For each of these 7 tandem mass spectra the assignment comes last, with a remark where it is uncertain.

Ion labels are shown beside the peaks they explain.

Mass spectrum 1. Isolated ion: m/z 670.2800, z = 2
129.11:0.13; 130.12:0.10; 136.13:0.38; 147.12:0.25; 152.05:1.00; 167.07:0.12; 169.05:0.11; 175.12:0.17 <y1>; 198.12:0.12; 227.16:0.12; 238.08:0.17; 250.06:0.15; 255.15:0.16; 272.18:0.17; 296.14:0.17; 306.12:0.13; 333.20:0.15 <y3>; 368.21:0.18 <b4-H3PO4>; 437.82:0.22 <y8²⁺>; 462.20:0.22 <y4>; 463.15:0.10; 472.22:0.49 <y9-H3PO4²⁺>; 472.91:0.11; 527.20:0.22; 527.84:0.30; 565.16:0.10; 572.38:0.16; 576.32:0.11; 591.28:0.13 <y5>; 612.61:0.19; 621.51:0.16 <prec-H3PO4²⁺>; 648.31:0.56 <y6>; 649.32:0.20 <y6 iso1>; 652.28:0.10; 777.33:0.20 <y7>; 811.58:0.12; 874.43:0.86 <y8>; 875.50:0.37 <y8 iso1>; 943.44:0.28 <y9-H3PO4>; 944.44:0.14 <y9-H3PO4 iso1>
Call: LGQS(+79.97)PEGEEASR (prob. 0.99)
Modifications: phosphorylation on S4
Share of listed intensity explained: 47%
Neutral mass: 1338.545 Da

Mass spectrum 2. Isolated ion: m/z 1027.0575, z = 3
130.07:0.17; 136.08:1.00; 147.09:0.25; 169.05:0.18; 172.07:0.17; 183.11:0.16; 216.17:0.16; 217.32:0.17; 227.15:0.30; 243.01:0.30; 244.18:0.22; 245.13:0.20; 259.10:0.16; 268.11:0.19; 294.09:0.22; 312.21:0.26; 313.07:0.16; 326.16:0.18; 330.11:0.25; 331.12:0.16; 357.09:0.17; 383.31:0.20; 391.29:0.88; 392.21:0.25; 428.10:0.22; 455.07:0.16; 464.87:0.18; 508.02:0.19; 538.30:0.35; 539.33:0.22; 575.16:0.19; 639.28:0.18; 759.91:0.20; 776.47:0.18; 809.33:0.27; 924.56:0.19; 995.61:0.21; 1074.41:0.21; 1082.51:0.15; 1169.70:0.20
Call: no reliable match
Neutral mass: 3078.151 Da

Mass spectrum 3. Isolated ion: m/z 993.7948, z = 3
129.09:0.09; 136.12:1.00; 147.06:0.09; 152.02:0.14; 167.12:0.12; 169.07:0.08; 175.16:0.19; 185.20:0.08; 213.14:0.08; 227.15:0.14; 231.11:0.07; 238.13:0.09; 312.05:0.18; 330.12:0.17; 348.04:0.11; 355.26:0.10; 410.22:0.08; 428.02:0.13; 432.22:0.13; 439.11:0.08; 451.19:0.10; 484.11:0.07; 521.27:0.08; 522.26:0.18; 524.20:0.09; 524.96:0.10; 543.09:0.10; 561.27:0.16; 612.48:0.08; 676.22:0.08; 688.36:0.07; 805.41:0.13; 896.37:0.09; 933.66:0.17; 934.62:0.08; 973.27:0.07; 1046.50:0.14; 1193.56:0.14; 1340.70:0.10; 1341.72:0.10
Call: none found
Neutral mass: 2978.363 Da

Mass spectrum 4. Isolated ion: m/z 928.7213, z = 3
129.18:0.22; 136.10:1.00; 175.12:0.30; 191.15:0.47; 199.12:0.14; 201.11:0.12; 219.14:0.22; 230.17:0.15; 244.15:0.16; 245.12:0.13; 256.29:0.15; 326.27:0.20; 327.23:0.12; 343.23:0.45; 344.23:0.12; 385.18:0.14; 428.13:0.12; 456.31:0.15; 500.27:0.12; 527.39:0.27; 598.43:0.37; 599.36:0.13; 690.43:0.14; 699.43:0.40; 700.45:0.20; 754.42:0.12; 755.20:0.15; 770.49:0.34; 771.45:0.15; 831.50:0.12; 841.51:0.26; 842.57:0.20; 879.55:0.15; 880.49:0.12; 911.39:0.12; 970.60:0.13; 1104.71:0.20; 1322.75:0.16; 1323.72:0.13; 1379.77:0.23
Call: no confident match
Neutral mass: 2783.142 Da

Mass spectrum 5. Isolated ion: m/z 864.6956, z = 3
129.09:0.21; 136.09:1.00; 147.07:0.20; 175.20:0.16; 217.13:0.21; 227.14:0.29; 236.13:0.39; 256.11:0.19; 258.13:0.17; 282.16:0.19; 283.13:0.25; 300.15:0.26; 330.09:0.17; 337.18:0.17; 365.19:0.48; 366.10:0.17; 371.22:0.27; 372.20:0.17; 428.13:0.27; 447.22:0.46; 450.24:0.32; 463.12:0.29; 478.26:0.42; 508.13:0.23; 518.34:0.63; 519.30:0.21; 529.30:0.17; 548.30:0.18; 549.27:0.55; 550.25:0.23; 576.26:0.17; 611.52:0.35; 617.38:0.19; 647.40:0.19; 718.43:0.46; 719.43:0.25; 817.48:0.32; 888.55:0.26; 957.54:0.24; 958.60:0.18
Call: none found
Neutral mass: 2591.065 Da

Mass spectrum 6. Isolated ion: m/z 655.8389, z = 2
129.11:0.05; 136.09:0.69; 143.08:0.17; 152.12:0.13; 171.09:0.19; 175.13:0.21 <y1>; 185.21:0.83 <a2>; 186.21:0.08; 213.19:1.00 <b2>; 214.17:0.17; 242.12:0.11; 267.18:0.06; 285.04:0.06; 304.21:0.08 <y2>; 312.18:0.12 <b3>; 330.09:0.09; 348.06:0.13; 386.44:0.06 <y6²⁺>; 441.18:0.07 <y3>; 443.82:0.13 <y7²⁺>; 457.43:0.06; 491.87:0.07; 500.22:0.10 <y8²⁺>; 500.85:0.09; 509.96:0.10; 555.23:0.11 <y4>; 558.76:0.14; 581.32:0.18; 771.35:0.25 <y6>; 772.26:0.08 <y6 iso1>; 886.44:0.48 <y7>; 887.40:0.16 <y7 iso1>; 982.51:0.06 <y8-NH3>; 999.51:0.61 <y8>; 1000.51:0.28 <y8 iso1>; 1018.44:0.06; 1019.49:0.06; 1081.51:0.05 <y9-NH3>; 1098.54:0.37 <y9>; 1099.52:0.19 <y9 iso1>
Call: VLVLDDTNHER (prob. 0.90)
Modifications: none
Share of listed intensity explained: 66%
Neutral mass: 1309.663 Da

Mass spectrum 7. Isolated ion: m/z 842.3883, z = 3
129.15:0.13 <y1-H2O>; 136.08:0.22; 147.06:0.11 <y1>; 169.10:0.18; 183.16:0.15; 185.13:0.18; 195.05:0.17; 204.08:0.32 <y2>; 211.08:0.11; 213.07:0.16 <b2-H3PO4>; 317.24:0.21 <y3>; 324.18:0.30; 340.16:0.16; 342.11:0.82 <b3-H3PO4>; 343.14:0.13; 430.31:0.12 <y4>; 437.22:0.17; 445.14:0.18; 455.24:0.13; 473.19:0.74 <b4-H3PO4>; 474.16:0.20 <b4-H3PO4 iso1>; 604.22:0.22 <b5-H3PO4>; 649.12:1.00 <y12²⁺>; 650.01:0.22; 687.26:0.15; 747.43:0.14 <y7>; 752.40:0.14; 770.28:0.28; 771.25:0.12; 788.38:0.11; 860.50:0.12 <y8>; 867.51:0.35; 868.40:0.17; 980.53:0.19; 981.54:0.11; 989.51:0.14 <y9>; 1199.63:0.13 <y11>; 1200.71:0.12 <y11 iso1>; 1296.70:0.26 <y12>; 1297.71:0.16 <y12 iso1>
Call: (+42.01)-ST(+79.97)EMMTTEPVPPLELSDDILGK (prob. 0.50); alternatively (+42.01)-S(+79.97)TEMMTTEPVPPLELSDDILGK (prob. 0.45)
Neutral mass: 2524.143 Da

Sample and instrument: The sample was obtained from Mus musculus. Analysis was carried out on Orbitrap Fusion Lumos. Fragments were measured at unit resolution, so match them within 0.5 m/z.